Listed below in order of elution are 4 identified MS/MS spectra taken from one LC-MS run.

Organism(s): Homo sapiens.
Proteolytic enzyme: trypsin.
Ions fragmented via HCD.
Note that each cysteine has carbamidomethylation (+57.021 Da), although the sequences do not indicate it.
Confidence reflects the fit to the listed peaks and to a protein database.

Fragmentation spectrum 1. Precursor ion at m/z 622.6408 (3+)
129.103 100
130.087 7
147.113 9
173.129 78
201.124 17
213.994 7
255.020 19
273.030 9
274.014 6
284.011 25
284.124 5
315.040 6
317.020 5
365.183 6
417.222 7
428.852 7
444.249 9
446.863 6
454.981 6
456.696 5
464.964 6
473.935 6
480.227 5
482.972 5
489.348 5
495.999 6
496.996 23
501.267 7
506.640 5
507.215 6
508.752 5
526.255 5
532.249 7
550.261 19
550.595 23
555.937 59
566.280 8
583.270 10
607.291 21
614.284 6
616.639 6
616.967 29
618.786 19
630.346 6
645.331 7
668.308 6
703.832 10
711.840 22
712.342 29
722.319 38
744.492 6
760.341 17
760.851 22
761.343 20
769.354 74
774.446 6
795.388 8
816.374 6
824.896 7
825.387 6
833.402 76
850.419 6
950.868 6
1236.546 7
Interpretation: SLKDSVASNNKDQNSMK
Chance of being right: 99%
Precursor mass error: +3.0 ppm
Taxon: Homo sapiens
Stretches of unproven order: S1-L2, S5-V6, S8-N10, Q13-N14, S15-M16
Fragment annotation:
ion	m/z
y1 +K	147.113
y3 +SM	365.183
y5 +QN	607.291
y6 +D	722.319
y7 +K	850.419
y10 2+ +SNN	583.270
y11 +A	1236.546
y11 2+	618.786
y13 2+ +SV	711.840
y14 2+ +D	769.354
y15 2+ +K	833.402
y15 3+	555.937
b2 +SL	201.124
b4 +KD	444.249
b6 +SV	630.346
b10 2+	508.752
y1-H2O	129.103
y1-NH3	130.087
y14-H2O 2+	760.341
y14-NH3 2+	760.851
y15-NH3 2+	824.896
a2	173.129
parent-H2O 3+	616.639
parent-NH3 3+	616.967
y13 2+ isotope	712.342

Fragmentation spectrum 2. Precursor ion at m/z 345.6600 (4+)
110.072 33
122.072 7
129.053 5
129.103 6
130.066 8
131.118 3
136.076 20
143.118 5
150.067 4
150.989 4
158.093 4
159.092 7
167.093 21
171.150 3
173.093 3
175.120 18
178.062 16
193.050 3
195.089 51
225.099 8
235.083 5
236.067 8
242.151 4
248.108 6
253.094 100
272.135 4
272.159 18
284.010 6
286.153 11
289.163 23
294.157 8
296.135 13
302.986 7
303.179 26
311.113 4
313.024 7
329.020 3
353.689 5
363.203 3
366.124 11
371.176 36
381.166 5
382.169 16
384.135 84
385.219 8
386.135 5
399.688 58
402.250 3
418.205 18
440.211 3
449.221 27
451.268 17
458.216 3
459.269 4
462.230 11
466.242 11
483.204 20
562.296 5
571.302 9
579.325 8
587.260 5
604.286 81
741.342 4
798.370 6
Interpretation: DHMVVGHWENR
Chance of being right: 90%
Precursor mass error: -6.6 ppm
Taxon: Homo sapiens
Stretches of unproven order: D1-H2
Fragment annotation:
ion	m/z
y1 +R	175.120
y2 +N	289.163
y3 +E	418.205
y4 +W	604.286
y5 +H	741.342
y5 2+	371.176
y6 +G	798.370
y6 2+	399.688
y7 2+ +V	449.221
b2 +DH	253.094
b3 +M	384.135
b4 +V	483.204
y1-NH3	158.093
y2-NH3	272.135
y4-NH3	587.260
b2-H2O	235.083
b3-H2O	366.124
a2	225.099
int GH-CO	167.093
int GH	195.089
int VGH	294.157
int GHW	381.166
imm. H	110.072
imm. W	159.092

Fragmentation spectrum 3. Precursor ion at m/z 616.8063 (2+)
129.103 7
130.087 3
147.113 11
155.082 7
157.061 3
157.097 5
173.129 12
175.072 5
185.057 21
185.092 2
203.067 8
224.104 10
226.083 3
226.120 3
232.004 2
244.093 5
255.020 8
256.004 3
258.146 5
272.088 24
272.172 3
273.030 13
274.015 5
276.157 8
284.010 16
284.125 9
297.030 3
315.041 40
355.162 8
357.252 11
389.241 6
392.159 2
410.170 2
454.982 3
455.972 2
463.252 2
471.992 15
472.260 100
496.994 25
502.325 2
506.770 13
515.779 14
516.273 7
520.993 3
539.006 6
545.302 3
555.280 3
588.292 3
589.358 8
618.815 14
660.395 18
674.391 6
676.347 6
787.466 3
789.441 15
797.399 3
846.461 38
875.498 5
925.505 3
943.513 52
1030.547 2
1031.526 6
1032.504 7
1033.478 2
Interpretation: N(+0.98)SSPGEASLLEK
Chance of being right: 99%
Precursor mass error: +3.9 ppm
Taxon: Homo sapiens
Stretches of unproven order: N1-S2
Fragment annotation:
ion	m/z
y1 +K	147.113
y2 +E	276.157
y3 +L	389.241
y4 +L	502.325
y5 +S	589.358
y6 +A	660.395
y7 +E	789.441
y8 +G	846.461
y9 +P	943.513
y9 2+	472.260
y10 +S	1030.547
y10 2+	515.779
b2 +N(+0.98)S	203.067
y1-H2O	129.103
y1-NH3	130.087
y2-H2O	258.146
y9-H2O	925.505
y9-H2O 2+	463.252
y10-H2O 2+	506.770
b2-H2O	185.057
b3-H2O	272.088
a2	175.072
int PG	155.082
int SP-CO	157.097
int SP	185.092
int PGE	284.125
int PGEA	355.162
int PGEASL	555.280

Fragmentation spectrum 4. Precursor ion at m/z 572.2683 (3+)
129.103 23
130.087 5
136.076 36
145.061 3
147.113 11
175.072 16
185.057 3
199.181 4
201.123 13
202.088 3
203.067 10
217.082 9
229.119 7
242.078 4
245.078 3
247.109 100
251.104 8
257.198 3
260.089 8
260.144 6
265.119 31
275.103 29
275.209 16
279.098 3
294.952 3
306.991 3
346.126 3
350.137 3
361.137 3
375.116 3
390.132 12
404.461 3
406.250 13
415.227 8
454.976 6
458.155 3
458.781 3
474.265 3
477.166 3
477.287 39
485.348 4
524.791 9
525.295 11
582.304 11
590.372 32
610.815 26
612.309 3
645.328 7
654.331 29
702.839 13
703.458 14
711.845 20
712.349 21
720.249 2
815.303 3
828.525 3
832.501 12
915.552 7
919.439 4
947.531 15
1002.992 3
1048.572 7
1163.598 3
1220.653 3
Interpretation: EYDSGDTDEIIAMKK
Chance of being right: 99%
Precursor mass error: +3.7 ppm
Taxon: Homo sapiens
Stretches of unproven order: E1-Y2
Fragment annotation:
ion	m/z
y1 +K	147.113
y2 +K	275.209
y3 +M	406.250
y4 +A	477.287
y5 +I	590.372
y6 +I	703.458
y7 +E	832.501
y8 +D	947.531
y8 2+	474.265
y9 +T	1048.572
y9 2+	524.791
y10 +D	1163.598
y10 2+	582.304
y11 2+ +G	610.815
y12 2+ +S	654.331
y13 2+ +D	711.845
y1-H2O	129.103
y1-NH3	130.087
y2-H2O	257.198
y12-H2O 2+	645.328
y13-H2O 2+	702.839
b2-H2O	275.103
b3-H2O	390.132
b4-H2O	477.166
a2	265.119
int SG	145.061
int DS-CO	175.072
int DS-H2O	185.057
int DS	203.067
int DT	217.082
int DSG-H2O	242.078
int DE	245.078
int YD-CO	251.104
int DSG	260.089
int MK	260.144
int YD	279.098
int TDE	346.126
int SGDT	361.137
int DSGD	375.116
imm. Y	136.076
y9 2+ isotope	525.295
y13 2+ isotope	712.349